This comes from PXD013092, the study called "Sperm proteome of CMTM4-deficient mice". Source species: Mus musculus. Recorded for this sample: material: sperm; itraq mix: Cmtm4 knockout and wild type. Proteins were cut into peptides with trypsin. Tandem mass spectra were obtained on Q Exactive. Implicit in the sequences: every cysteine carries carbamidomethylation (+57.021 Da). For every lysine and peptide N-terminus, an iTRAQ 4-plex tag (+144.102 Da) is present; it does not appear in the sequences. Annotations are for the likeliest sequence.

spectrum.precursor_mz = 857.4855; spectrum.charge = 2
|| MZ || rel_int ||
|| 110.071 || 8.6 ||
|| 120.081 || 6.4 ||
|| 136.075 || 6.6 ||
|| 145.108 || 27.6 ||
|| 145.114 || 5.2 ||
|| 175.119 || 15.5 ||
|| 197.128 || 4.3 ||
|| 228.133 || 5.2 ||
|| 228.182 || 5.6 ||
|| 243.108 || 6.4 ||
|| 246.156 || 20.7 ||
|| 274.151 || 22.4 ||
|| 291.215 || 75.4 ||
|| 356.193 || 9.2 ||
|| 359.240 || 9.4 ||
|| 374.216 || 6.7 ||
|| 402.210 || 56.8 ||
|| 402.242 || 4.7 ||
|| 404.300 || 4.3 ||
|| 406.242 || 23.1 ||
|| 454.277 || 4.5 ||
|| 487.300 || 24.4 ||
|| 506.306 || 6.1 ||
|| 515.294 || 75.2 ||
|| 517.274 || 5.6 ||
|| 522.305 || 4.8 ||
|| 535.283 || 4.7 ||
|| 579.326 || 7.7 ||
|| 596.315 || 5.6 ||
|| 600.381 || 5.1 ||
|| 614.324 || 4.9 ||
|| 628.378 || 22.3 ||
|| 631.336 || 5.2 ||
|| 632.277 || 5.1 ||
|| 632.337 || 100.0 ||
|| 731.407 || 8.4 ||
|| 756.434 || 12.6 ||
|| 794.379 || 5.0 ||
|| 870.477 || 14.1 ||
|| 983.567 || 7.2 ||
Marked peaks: 291.215: y1, 406.242: y2, 535.283: y3, 632.337: y4, 731.407: y5, 274.151: b1, 402.210: b2, 515.294: b3, 628.378: b4, 756.434: b5, 870.477: b6, 983.567: b7, 517.274: y3-18, 614.324: y4-18, 246.156: a1, 374.216: a2, 487.300: a3, 600.381: a4, 197.128: int(VP), 228.133: int(NL), 243.108: int(QN), 356.193: int(IQN), 145.108: tag ion
Proposed sequence: EQLIQNLVPEDK (99%)
PTMs: only the fixed ones | Calculated mass: 1712.9552 Da | Precursor mass error: +0.7 ppm | Backbone bonds with an ion: 11 of 11 | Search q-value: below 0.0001 | Observed mass: 1712.956 Da